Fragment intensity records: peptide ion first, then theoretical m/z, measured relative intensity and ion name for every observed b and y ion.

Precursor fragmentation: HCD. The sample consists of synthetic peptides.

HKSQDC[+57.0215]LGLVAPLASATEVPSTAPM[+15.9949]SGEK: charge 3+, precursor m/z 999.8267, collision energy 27
147.113	2	y1
510.737	5	y10 2+
569.787	5	b10 2+
605.306	4	b11 2+
653.832	5	b12 2+
664.297	27	y6
710.374	6	b13 2+
745.893	16	b14 2+
789.409	9	b15 2+
824.927	6	b16 2+
869.393	3	b7
875.451	8	b17 2+
923.414	7	y9
939.973	19	b18 2+
989.507	20	b19 2+
1020.467	100	y10
1039.499	12	b9
1119.535	20	y11
1138.567	19	b10
1209.604	36	b11
1248.578	11	y12
1349.625	12	y13
1419.741	5	b13
1420.662	4	y14
1507.694	8	y15
1578.732	4	y16

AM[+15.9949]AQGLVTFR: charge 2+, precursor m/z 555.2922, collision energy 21
175.119	3	y1
219.080	53	b2
290.117	24	b3
322.187	6	y2
418.175	21	b4
423.235	29	y3
475.197	3	b5
519.774	15	y9 2+
522.303	24	y4
588.281	12	b6
635.388	9	y5
687.349	12	b7
692.409	53	y6
788.397	3	b8
820.468	29	y7
891.505	100	y8

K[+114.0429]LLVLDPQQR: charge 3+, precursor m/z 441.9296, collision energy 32
175.119	6	y1
264.648	37	y4 2+
303.178	10	y2
356.229	8	b2
431.236	18	y3
469.313	28	b3
528.289	100	y4
568.382	33	b4
643.316	11	y5
681.466	6	b5
756.400	7	y6
796.493	3	b6
855.468	1	y7

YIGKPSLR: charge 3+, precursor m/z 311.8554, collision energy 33
175.119	41	y1
236.648	5	y4 2+
280.166	4	b5 2+
288.203	4	y2
375.235	9	y3
472.288	100	y4
600.383	3	y5
657.404	19	y6

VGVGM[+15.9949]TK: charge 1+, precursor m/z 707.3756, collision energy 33
147.113	31	y1
157.097	19	b2
248.160	94	y2
256.166	11	b3
313.187	41	b4
395.196	42	y3
452.217	100	y4
460.222	12	b5
551.286	34	y5
561.270	12	b6
608.307	48	y6

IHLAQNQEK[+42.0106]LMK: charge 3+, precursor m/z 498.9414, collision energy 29
147.113	67	y1
251.150	67	b2
278.153	56	y2
282.169	4	b5 2+
339.190	27	b6 2+
364.234	57	b3
391.237	40	y3
403.219	5	b7 2+
435.271	63	b4
552.793	4	b9 2+
561.343	85	y4
563.330	64	b5
677.373	25	b6
690.385	100	y5
691.366	57	y11 2+
805.432	12	b7
818.444	22	y6
932.487	12	y7
934.474	12	b8
1104.580	3	b9

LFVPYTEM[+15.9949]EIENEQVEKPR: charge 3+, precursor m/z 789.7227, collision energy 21
261.160	49	b2
360.228	16	b3
823.888	1	y13 2+
874.412	3	y14 2+
955.944	3	y15 2+
1004.470	100	y16 2+
1054.004	14	y17 2+
1127.538	1	y18 2+
1128.564	1	y9

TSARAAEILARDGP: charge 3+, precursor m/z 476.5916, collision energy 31
116.071	7	y1
173.092	3	y2
189.087	6	b2
279.653	3	b6 2+
288.119	2	y3
314.674	9	y6 2+
344.175	7	b7 2+
400.717	2	b8 2+
416.225	2	b4
444.220	11	y4
457.259	2	b9 2+
487.262	2	b5
515.257	100	y5
558.299	12	b6
570.828	1	b11 2+
584.825	2	y11 2+
620.344	32	y12 2+
628.341	92	y6
656.852	4	b13 2+
663.860	30	y13 2+
687.342	98	b7
741.425	15	y7
800.426	32	b8
870.468	3	y8
913.510	1	b9

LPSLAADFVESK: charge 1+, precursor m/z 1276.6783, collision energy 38
147.113	10	y1
211.144	30	b2
234.145	36	y2
298.176	100	b3
363.187	20	y3
411.260	20	b4
462.256	15	y4
482.297	13	b5
609.324	13	y5
668.361	28	b7
724.351	9	y6
795.388	5	y7

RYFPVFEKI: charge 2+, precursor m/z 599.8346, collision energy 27
132.102	3	y1
260.197	28	y2
282.650	4	b4 2+
320.172	2	b2
332.184	2	b5 2+
389.239	6	y3
405.719	2	b6 2+
467.240	13	b3
534.287	2	b8 2+
536.308	6	y4
635.376	8	y5
663.361	43	b5
732.429	3	y6
810.430	44	b6
939.472	100	b7
1067.567	6	b8

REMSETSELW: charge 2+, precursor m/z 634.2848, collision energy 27
205.097	60	y1
317.137	1	b5 2+
318.181	20	y2
367.661	2	b6 2+
475.698	1	b8 2+
504.223	1	b4
532.240	1	b9 2+
633.266	6	b5
734.314	11	b6
821.346	9	b7
950.388	100	b8
1063.472	93	b9

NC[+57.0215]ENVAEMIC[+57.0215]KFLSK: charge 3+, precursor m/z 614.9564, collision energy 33
147.113	24	y1
234.145	47	y2
275.081	51	b2
347.229	14	y3
391.715	14	y6 2+
404.123	26	b3
448.257	12	y7 2+
494.297	23	y4
513.777	31	y8 2+
518.166	13	b4
578.299	30	y9 2+
613.817	100	y10 2+
617.235	17	b5
622.392	18	y5
663.351	39	y11 2+
720.373	63	y12 2+
782.423	86	y6
784.894	47	y13 2+
817.315	6	b7
864.910	14	y14 2+
895.507	51	y7
1026.547	38	y8
1155.590	33	y9
1226.627	41	y10
1325.696	2	y11

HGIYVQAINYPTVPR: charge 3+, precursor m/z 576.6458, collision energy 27
175.119	2	y1
195.088	2	b2
272.172	11	y2
285.174	25	y5 2+
285.655	3	b5 2+
308.172	3	b3
349.685	23	b6 2+
366.706	5	y6 2+
371.240	2	y3
385.203	27	b7 2+
441.745	8	b8 2+
471.235	36	b4
472.288	9	y4
498.767	1	b9 2+
569.341	100	y5
570.303	17	b5
580.298	19	b10 2+
698.362	23	b6
732.404	21	y6
767.425	1	y13 2+
769.399	54	b7
846.447	46	y7
882.483	12	b8
959.531	6	y8
996.526	19	b9
1030.568	4	y9
1159.589	6	b10

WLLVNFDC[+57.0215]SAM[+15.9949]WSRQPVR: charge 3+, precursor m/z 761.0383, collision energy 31
175.119	24	y1
300.171	97	b2
371.240	6	y3
413.255	37	b3
499.299	3	y4
512.323	3	b4
617.311	2	y10 2+
697.327	32	y11 2+
754.840	24	y12 2+
828.375	23	y13 2+
885.396	85	y14 2+
934.930	80	y15 2+
991.472	100	y16 2+
1048.014	24	y17 2+